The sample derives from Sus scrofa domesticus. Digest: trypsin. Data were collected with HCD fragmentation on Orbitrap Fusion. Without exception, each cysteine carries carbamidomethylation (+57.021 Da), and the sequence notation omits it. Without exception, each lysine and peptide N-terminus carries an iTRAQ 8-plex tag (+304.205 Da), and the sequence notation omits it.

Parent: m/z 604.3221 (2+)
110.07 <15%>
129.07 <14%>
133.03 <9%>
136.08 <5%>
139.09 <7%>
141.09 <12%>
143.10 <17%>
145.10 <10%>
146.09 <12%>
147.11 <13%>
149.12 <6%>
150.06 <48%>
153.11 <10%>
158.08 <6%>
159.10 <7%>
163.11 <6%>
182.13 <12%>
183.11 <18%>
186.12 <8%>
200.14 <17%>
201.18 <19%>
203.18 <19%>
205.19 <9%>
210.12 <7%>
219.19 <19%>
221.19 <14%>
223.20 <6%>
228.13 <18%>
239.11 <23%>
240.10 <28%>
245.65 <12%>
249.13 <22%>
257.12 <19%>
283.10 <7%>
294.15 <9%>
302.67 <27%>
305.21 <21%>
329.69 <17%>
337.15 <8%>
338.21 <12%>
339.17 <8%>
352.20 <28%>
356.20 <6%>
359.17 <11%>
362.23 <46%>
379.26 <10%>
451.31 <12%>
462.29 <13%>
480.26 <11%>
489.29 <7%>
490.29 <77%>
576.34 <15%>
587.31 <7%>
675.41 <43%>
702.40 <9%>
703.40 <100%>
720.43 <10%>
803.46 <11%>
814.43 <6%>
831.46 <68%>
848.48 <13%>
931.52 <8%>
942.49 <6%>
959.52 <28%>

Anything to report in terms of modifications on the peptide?
No modifications to list.

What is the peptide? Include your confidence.
GQNVQQVM 99%

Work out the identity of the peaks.
| m/z | ion |
|---|---|
| 703.40 | b4 |
| 490.29 | b2 |
| 831.46 | b5 |
| 150.06 | y1 |
| 362.23 | b1 |
| 675.41 | a4 |
| 959.52 | b6 |
| 249.13 | y2 |
| 576.34 | a3 |
| 462.29 | a2 |
| 359.17 | y3-H2O |
| 803.46 | a5 |
| 931.52 | a6 |
| 587.31 | b3-NH3 |
| 942.49 | b6-NH3 |
| 814.43 | b5-NH3 |

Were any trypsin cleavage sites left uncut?
None.

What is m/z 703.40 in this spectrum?
The annotation at m/z 703.40 is b4, which stands for the first 4 residues (GQNV), charge 1+.